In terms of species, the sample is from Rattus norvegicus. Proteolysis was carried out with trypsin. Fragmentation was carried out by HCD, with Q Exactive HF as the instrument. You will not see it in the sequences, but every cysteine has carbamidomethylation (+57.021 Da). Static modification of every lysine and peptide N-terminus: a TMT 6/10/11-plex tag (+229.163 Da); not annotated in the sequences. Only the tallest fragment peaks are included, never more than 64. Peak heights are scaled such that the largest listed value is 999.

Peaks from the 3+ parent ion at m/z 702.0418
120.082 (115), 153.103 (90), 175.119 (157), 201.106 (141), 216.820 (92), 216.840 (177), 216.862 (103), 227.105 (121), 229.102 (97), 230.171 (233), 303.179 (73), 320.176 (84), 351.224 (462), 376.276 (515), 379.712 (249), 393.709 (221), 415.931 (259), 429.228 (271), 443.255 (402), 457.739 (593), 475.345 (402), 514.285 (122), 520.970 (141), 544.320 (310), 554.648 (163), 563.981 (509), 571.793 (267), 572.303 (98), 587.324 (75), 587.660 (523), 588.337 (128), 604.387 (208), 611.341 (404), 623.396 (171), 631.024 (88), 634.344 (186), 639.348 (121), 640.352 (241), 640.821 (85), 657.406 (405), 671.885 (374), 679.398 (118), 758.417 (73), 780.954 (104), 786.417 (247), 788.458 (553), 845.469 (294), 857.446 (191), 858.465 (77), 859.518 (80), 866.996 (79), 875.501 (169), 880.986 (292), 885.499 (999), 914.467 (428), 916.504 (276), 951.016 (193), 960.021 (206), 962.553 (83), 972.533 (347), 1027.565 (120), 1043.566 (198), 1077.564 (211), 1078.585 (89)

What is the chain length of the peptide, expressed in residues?
A total of 17 residues.

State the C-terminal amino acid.
It is lysine (K).

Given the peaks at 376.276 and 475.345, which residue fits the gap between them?
Subtraction gives 99.069, which matches the residue mass of valine (V) (99.068).

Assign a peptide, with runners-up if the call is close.
HGGTGFAGIDSSSPEVK
Certainty: high, 99%

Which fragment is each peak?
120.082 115 immonium F
153.103 90 ?
175.119 157 ?
201.106 141 ?
216.820 92 ?
216.840 177 ?
216.862 103 ?
227.105 121 ?
229.102 97 ?
230.171 233 cleaved tag
303.179 73 ?
320.176 84 b5^2
351.224 462 y4^2
376.276 515 y1
379.712 249 ?
393.709 221 b6^2
415.931 259 ?
429.228 271 b7^2
443.255 402 ?
457.739 593 b8^2
475.345 402 y2
514.285 122 b9^2
520.970 141 ?
544.320 310 ?
554.648 163 ?
563.981 509 ?
571.793 267 b10^2
572.303 98 ?
587.324 75 ?
587.660 523 ?
588.337 128 ?
604.387 208 y3
611.341 404 ?
623.396 171 ?
631.024 88 ?
634.344 186 ?
639.348 121 b5
640.352 241 ?
640.821 85 ?
657.406 405 ?
671.885 374 ?
679.398 118 ?
758.417 73 a6
780.954 104 ?
786.417 247 b6
788.458 553 ?
845.469 294 ?
857.446 191 b7
858.465 77 ?
859.518 80 ?
866.996 79 ?
875.501 169 y6
880.986 292 ?
885.499 999 ?
914.467 428 b8
916.504 276 ?
951.016 193 ?
960.021 206 ?
962.553 83 ?
972.533 347 ?
1027.565 120 b9
1043.566 198 ?
1077.564 211 y8
1078.585 89 ?